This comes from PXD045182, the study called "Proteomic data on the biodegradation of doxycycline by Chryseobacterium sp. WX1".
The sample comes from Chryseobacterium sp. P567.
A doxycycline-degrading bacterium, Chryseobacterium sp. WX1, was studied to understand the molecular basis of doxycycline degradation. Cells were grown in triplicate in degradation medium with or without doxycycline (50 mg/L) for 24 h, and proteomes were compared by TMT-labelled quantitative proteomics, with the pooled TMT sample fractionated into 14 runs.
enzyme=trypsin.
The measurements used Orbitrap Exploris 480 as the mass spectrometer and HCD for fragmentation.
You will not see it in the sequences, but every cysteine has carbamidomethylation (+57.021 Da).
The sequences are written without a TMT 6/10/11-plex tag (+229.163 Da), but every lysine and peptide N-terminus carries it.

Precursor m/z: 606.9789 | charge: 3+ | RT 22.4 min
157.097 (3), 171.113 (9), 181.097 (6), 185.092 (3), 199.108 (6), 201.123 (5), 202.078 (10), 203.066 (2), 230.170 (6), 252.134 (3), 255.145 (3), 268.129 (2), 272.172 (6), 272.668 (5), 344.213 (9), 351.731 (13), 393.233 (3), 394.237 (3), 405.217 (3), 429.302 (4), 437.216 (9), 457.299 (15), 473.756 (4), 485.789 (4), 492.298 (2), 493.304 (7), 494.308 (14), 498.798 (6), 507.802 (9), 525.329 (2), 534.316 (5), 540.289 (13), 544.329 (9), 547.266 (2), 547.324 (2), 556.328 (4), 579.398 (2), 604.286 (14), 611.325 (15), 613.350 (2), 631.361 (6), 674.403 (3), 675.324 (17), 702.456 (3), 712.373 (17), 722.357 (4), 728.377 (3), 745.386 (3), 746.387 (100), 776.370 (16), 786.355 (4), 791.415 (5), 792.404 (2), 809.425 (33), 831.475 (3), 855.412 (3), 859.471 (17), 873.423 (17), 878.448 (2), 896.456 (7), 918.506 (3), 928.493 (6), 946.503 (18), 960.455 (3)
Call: NISSDISPTAGQM(ox)PR (very high)
Formula: C72[13C]4H128N21[15N]O27S | Calculated monoisotopic mass: 1817.9145 Da | Share of listed intensity explained: 77% | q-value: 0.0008 | Observed mass: 1817.915 Da | Stretches of unproven order: Q12-M13, P14-R15
Explained peaks:
157.097 3 int. SP-CO
171.113 9 int. PT-CO
181.097 6 int. PT-H2O
185.092 3 int. SP
199.108 6 int. PT
201.123 5 int. IS
202.078 10 ?
203.066 2 int. SD
230.170 6 whole tag
252.134 3 ?
255.145 3 y2-NH3
268.129 2 ?
272.172 6 y2
272.668 5 ?
344.213 9 b1
351.731 13 ?
393.233 3 ?
394.237 3 ?
405.217 3 y8-CH4SO²⁺
429.302 4 a2
437.216 9 y8²⁺
457.299 15 b2
473.756 4 ?
485.789 4 ?
492.298 2 ?
493.304 7 ?
494.308 14 ?
498.798 6 ?
507.802 9 ?
525.329 2 ?
534.316 5 ?
540.289 13 y5-CH4SO
544.329 9 b3
547.266 2 y4
547.324 2 ?
556.328 4 ?
579.398 2 ?
604.286 14 y5
611.325 15 y6-CH4SO
613.350 2 b4-H2O
631.361 6 b4
674.403 3 ?
675.324 17 y6
702.456 3 ?
712.373 17 y7-CH4SO
722.357 4 ?
728.377 3 b5-H2O
745.386 3 ?
746.387 100 b5
776.370 16 y7
786.355 4 ?
791.415 5 ?
792.404 2 ?
809.425 33 y8-CH4SO
831.475 3 a6
855.412 3 y8-H2O
859.471 17 b6
873.423 17 y8
878.448 2 ?
896.456 7 y9-CH4SO
918.506 3 a7
928.493 6 b7-H2O
946.503 18 b7
960.455 3 y9